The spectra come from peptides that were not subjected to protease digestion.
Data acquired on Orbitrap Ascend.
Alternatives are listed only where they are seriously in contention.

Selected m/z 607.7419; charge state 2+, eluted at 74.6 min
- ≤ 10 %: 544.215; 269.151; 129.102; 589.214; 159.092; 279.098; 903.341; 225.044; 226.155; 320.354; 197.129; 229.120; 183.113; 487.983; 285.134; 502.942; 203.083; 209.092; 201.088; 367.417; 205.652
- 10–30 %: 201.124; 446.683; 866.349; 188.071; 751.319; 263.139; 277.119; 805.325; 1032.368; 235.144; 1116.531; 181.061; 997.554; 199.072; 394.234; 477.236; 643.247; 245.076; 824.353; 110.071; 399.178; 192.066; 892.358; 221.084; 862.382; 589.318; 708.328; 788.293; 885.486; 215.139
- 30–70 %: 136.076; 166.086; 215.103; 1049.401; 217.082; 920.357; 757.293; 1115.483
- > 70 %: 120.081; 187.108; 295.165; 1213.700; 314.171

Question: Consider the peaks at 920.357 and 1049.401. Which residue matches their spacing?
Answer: Delta = 129.044; match: glutamate (E) (residue mass 129.043).

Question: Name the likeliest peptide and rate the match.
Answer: DENFHNYEF
How sure: high

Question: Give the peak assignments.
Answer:
110.071,imm H
120.081,imm F
136.076,imm Y
166.086,y1
217.082,a2
245.076,b2
277.119,y2-H2O
399.178,int NFH
544.215,int HNYE
643.247,b5
757.293,b6
892.358,a7
903.341,b7-NH3
920.357,b7
1032.368,b8-NH3
1049.401,b8

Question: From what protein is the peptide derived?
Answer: Protein broad-minded (TBC1D32, Q96NH3), residues 47 to 55.

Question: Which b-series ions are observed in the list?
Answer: b2, b5, b6, b7 and b8.

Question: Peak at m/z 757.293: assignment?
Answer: Identity of m/z 757.293: b6 - the first 6 residues (DENFHN), charge 1+.